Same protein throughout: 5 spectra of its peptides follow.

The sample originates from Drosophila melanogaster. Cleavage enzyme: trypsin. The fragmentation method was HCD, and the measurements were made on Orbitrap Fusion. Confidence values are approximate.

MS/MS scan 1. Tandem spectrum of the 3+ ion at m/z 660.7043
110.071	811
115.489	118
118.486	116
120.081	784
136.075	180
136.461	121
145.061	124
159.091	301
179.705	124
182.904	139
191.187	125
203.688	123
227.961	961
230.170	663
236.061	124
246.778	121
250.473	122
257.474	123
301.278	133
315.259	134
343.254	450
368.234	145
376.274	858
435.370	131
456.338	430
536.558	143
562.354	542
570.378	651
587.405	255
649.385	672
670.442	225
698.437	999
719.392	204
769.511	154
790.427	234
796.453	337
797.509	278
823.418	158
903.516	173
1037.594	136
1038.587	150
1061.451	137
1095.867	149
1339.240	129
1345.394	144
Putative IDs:
#1 [+229.1629]-LLNQVNGSEFSWK[+229.1629] (0.99)
Peaks accounted for:
110.071	811	unassigned
115.489	118	unassigned
118.486	116	unassigned
120.081	784	imm(F)
136.075	180	unassigned
136.461	121	unassigned
145.061	124	int GS
159.091	301	imm(W)
179.705	124	unassigned
182.904	139	unassigned
191.187	125	unassigned
203.688	123	unassigned
227.961	961	unassigned
230.170	663	intact tag
236.061	124	unassigned
246.778	121	unassigned
250.473	122	unassigned
257.474	123	unassigned
301.278	133	unassigned
315.259	134	a1
343.254	450	b1
368.234	145	unassigned
376.274	858	y1
435.370	131	unassigned
456.338	430	b2
536.558	143	unassigned
562.354	542	y2
570.378	651	b3
587.405	255	unassigned
649.385	672	y3
670.442	225	a4
698.437	999	b4
719.392	204	unassigned
769.511	154	a5
790.427	234	unassigned
796.453	337	y4
797.509	278	b5
823.418	158	unassigned
903.516	173	unassigned
1037.594	136	b8-H2O
1038.587	150	b8-NH3
1061.451	137	unassigned
1095.867	149	unassigned
1339.240	129	unassigned
1345.394	144	unassigned

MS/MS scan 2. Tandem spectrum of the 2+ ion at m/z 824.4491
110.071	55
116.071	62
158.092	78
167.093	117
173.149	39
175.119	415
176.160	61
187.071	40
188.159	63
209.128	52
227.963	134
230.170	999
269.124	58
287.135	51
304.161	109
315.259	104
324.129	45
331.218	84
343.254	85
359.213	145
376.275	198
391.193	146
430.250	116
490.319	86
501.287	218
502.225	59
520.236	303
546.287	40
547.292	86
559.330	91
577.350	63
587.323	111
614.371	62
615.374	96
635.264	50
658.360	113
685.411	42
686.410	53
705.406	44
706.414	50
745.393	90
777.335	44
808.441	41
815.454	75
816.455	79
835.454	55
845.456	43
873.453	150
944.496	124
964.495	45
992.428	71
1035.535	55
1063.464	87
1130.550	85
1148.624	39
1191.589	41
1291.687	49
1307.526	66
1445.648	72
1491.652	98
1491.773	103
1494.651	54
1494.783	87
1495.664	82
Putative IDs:
#1 [+229.1629]-EAALAEEQSNK[+229.1629] (0.99)
Peaks accounted for:
110.071	55	unassigned
116.071	62	unassigned
158.092	78	unassigned
167.093	117	unassigned
173.149	39	unassigned
175.119	415	unassigned
176.160	61	unassigned
187.071	40	unassigned
188.159	63	unassigned
209.128	52	unassigned
227.963	134	unassigned
230.170	999	intact tag
269.124	58	unassigned
287.135	51	unassigned
304.161	109	unassigned
315.259	104	unassigned
324.129	45	unassigned
331.218	84	a1
343.254	85	unassigned
359.213	145	b1
376.275	198	y1
391.193	146	unassigned
430.250	116	b2
490.319	86	y2
501.287	218	b3
502.225	59	unassigned
520.236	303	unassigned
546.287	40	unassigned
547.292	86	unassigned
559.330	91	unassigned
577.350	63	y3
587.323	111	unassigned
614.371	62	b4
615.374	96	unassigned
635.264	50	unassigned
658.360	113	unassigned
685.411	42	b5
686.410	53	unassigned
705.406	44	y4
706.414	50	unassigned
745.393	90	unassigned
777.335	44	unassigned
808.441	41	unassigned
815.454	75	unassigned
816.455	79	unassigned
835.454	55	unassigned
845.456	43	unassigned
873.453	150	unassigned
944.496	124	unassigned
964.495	45	unassigned
992.428	71	unassigned
1035.535	55	unassigned
1063.464	87	unassigned
1130.550	85	unassigned
1148.624	39	unassigned
1191.589	41	unassigned
1291.687	49	unassigned
1307.526	66	unassigned
1445.648	72	unassigned
1491.652	98	unassigned
1491.773	103	unassigned
1494.651	54	unassigned
1494.783	87	unassigned
1495.664	82	unassigned

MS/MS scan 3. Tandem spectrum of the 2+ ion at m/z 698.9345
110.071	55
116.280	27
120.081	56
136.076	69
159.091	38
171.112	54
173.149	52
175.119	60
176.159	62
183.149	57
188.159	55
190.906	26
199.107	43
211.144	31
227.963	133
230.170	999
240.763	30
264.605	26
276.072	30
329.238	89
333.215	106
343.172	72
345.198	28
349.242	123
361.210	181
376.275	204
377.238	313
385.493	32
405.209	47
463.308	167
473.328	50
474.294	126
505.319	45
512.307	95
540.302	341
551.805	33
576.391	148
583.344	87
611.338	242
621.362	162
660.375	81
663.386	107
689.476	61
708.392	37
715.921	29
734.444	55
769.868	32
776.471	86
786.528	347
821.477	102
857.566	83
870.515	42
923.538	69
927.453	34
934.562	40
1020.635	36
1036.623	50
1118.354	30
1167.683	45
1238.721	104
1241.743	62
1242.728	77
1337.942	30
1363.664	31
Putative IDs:
#1 [+229.1629]-FYAPILSK[+229.1629] (0.99)
Peaks accounted for:
110.071	55	unassigned
116.280	27	unassigned
120.081	56	imm(F)
136.076	69	imm(Y)
159.091	38	unassigned
171.112	54	unassigned
173.149	52	unassigned
175.119	60	unassigned
176.159	62	unassigned
183.149	57	int PI-CO
188.159	55	unassigned
190.906	26	unassigned
199.107	43	unassigned
211.144	31	int PI
227.963	133	unassigned
230.170	999	intact tag
240.763	30	unassigned
264.605	26	unassigned
276.072	30	unassigned
329.238	89	unassigned
333.215	106	unassigned
343.172	72	unassigned
345.198	28	unassigned
349.242	123	a1
361.210	181	unassigned
376.275	204	y1
377.238	313	b1
385.493	32	unassigned
405.209	47	unassigned
463.308	167	y2
473.328	50	unassigned
474.294	126	unassigned
505.319	45	unassigned
512.307	95	a2
540.302	341	b2
551.805	33	unassigned
576.391	148	y3
583.344	87	a3
611.338	242	b3
621.362	162	unassigned
660.375	81	unassigned
663.386	107	unassigned
689.476	61	y4
708.392	37	b4
715.921	29	unassigned
734.444	55	unassigned
769.868	32	unassigned
776.471	86	unassigned
786.528	347	y5
821.477	102	b5
857.566	83	y6
870.515	42	unassigned
923.538	69	unassigned
927.453	34	unassigned
934.562	40	b6
1020.635	36	y7
1036.623	50	unassigned
1118.354	30	unassigned
1167.683	45	unassigned
1238.721	104	unassigned
1241.743	62	unassigned
1242.728	77	unassigned
1337.942	30	unassigned
1363.664	31	unassigned

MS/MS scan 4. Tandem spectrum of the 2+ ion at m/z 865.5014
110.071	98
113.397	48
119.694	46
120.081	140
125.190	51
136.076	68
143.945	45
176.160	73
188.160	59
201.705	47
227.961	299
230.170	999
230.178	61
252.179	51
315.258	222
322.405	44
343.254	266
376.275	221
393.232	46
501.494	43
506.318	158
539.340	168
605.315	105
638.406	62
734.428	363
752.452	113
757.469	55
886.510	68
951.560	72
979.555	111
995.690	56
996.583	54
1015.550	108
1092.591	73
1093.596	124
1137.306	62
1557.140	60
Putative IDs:
#1 [+229.1629]-IYLDMLNVYK[+229.1629] (0.99)
Peaks accounted for:
110.071	98	unassigned
113.397	48	unassigned
119.694	46	unassigned
120.081	140	unassigned
125.190	51	unassigned
136.076	68	imm(Y)
143.945	45	unassigned
176.160	73	unassigned
188.160	59	unassigned
201.705	47	unassigned
227.961	299	unassigned
230.170	999	intact tag
230.178	61	unassigned
252.179	51	unassigned
315.258	222	a1
322.405	44	unassigned
343.254	266	b1
376.275	221	y1
393.232	46	unassigned
501.494	43	unassigned
506.318	158	b2
539.340	168	y2
605.315	105	unassigned
638.406	62	y3
734.428	363	b4
752.452	113	y4
757.469	55	unassigned
886.510	68	unassigned
951.560	72	unassigned
979.555	111	y6-NH3
995.690	56	unassigned
996.583	54	y6
1015.550	108	unassigned
1092.591	73	b7
1093.596	124	y7-H2O
1137.306	62	unassigned
1557.140	60	unassigned

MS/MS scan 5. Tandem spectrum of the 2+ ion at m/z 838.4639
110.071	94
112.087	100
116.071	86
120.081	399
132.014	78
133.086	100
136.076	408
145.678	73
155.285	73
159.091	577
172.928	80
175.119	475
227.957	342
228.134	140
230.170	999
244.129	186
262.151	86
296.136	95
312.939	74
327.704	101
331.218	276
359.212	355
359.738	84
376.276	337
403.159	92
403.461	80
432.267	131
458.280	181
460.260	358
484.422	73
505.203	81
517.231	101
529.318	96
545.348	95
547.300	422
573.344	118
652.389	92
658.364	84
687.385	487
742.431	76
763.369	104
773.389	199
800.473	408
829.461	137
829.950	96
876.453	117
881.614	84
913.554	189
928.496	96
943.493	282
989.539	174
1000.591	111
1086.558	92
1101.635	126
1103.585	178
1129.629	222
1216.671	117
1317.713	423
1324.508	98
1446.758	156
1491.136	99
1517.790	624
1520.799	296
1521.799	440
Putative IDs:
#1 [+229.1629]-ETLNLISEWVSR (0.99)
Peaks accounted for:
110.071	94	unassigned
112.087	100	imm(R-NH3)
116.071	86	unassigned
120.081	399	unassigned
132.014	78	unassigned
133.086	100	unassigned
136.076	408	unassigned
145.678	73	unassigned
155.285	73	unassigned
159.091	577	imm(W)
172.928	80	unassigned
175.119	475	y1
227.957	342	unassigned
228.134	140	int LN
230.170	999	intact tag
244.129	186	unassigned
262.151	86	y2
296.136	95	unassigned
312.939	74	unassigned
327.704	101	unassigned
331.218	276	a1
359.212	355	b1
359.738	84	unassigned
376.276	337	unassigned
403.159	92	int SEW
403.461	80	unassigned
432.267	131	a2
458.280	181	unassigned
460.260	358	b2
484.422	73	unassigned
505.203	81	unassigned
517.231	101	unassigned
529.318	96	unassigned
545.348	95	a3
547.300	422	y4
573.344	118	b3
652.389	92	unassigned
658.364	84	unassigned
687.385	487	b4
742.431	76	unassigned
763.369	104	y6
773.389	199	unassigned
800.473	408	b5
829.461	137	prec-H2O 2+
829.950	96	prec-NH3 2+
876.453	117	y7
881.614	84	unassigned
913.554	189	b6
928.496	96	unassigned
943.493	282	unassigned
989.539	174	y8
1000.591	111	b7
1086.558	92	y9-NH3
1101.635	126	a8
1103.585	178	y9
1129.629	222	b8
1216.671	117	y10
1317.713	423	y11
1324.508	98	unassigned
1446.758	156	unassigned
1491.136	99	unassigned
1517.790	624	unassigned
1520.799	296	unassigned
1521.799	440	unassigned

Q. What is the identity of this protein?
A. Exportin-1 (emb, Q9TVM2).

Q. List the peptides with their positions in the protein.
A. FYAPILSK (400-407), LLNQVNGSEFSWK (472-484), IYLDMLNVYK (705-714), ETLNLISEWVSR (746-757), EAALAEEQSNK (1030-1040).

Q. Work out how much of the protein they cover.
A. The peptides include 54 of the 1063 residues of the protein (5%).